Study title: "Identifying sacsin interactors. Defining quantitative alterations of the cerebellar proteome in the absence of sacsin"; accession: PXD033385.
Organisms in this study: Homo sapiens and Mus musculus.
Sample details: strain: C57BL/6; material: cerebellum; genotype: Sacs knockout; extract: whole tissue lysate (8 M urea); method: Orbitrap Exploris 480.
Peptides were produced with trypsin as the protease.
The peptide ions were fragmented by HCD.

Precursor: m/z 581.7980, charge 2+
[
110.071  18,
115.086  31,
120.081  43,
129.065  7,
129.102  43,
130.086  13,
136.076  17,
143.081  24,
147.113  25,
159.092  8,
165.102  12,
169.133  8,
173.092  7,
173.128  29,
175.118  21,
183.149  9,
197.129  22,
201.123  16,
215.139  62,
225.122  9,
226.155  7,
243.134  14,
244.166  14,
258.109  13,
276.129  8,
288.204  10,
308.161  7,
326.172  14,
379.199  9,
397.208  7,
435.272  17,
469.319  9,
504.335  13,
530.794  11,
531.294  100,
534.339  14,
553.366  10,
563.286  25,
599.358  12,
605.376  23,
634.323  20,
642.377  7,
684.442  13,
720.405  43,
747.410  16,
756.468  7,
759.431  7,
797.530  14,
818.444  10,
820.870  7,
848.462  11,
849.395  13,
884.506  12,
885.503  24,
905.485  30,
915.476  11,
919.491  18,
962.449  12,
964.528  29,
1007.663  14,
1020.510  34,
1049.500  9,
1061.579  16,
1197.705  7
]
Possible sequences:
* AADGQDAVFLR	99%
Modified residues: none
Elemental formula: C50H79N15O17
Theoretical neutral mass: 1161.5778 Da
Mass error: +3.1 ppm
Explained intensity: 27%
Bond coverage: 9 of 10
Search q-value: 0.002
Precursor neutral mass: 1161.581 Da
Residues the ladder does not order: none
Peak annotations:
[
110.071  18 "none",
115.086  31 "a2",
120.081  43 "immonium F",
129.065  7 "none",
129.102  43 "none",
130.086  13 "none",
136.076  17 "none",
143.081  24 "b2",
147.113  25 "none",
159.092  8 "none",
165.102  12 "none",
169.133  8 "none",
173.092  7 "none",
173.128  29 "none",
175.118  21 "y1",
183.149  9 "none",
197.129  22 "none",
201.123  16 "none",
215.139  62 "none",
225.122  9 "none",
226.155  7 "none",
243.134  14 "none",
244.166  14 "none",
258.109  13 "b3",
276.129  8 "none",
288.204  10 "y2",
308.161  7 "none",
326.172  14 "none",
379.199  9 "none",
397.208  7 "none",
435.272  17 "y3",
469.319  9 "none",
504.335  13 "none",
530.794  11 "none",
531.294  100 "none",
534.339  14 "y4",
553.366  10 "none",
563.286  25 "none",
599.358  12 "none",
605.376  23 "y5",
634.323  20 "none",
642.377  7 "none",
684.442  13 "none",
720.405  43 "y6",
747.410  16 "none",
756.468  7 "none",
759.431  7 "none",
797.530  14 "none",
818.444  10 "none",
820.870  7 "none",
848.462  11 "y7",
849.395  13 "none",
884.506  12 "none",
885.503  24 "none",
905.485  30 "y8",
915.476  11 "none",
919.491  18 "none",
962.449  12 "none",
964.528  29 "none",
1007.663  14 "none",
1020.510  34 "y9",
1049.500  9 "none",
1061.579  16 "none",
1197.705  7 "none"
]